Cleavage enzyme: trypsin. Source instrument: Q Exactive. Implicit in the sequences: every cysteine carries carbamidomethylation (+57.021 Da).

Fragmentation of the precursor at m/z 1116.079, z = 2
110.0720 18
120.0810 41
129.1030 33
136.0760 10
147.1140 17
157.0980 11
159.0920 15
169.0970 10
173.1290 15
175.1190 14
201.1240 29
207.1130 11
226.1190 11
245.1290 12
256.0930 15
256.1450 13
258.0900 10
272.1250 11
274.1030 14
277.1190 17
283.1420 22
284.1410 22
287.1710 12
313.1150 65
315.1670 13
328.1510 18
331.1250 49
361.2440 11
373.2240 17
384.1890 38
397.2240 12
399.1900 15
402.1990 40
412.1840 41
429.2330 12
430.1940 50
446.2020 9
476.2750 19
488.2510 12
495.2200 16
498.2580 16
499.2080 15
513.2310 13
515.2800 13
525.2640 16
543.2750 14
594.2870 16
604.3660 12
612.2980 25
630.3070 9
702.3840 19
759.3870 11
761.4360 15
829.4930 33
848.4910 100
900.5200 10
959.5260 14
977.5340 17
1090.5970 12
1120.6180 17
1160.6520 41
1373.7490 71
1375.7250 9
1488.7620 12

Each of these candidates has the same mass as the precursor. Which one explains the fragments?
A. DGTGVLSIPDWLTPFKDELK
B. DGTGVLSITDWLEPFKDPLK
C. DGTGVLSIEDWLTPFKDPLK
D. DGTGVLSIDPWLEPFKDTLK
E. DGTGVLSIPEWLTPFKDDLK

It is D, DGTGVLSIDPWLEPFKDTLK. Matched b and y ions by option: 9 for A, 7 for B, 7 for C, 14 for D and 7 for E.

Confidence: high, 99%
Annotated peaks:
120.0810 → Imm-F
129.1030 → y1-H2O
147.1140 → y1
157.0980 → internal-GV
159.0920 → Imm-W
173.1290 → internal-LS-CO
201.1240 → internal-LS
245.1290 → internal-PF
256.0930 → b3-H2O
256.1450 → internal-PW-CO
274.1030 → b3
284.1410 → internal-PW
313.1150 → b4-H2O
315.1670 → internal-GTGV
331.1250 → b4
361.2440 → y3
373.2240 → internal-PFK
397.2240 → internal-PWL
402.1990 → a5
412.1840 → b5-H2O
429.2330 → internal-LSID
430.1940 → b5
476.2750 → y4
488.2510 → internal-PFKD
515.2800 → a6
525.2640 → b6-H2O
543.2750 → b6
604.3660 → y5
612.2980 → b7-H2O
630.3070 → b7
702.3840 → internal-PFKDTL
848.4910 → y7
959.5260 → y8-H2O
977.5340 → y8
1090.5970 → y9
1373.7490 → y11
1488.7620 → y12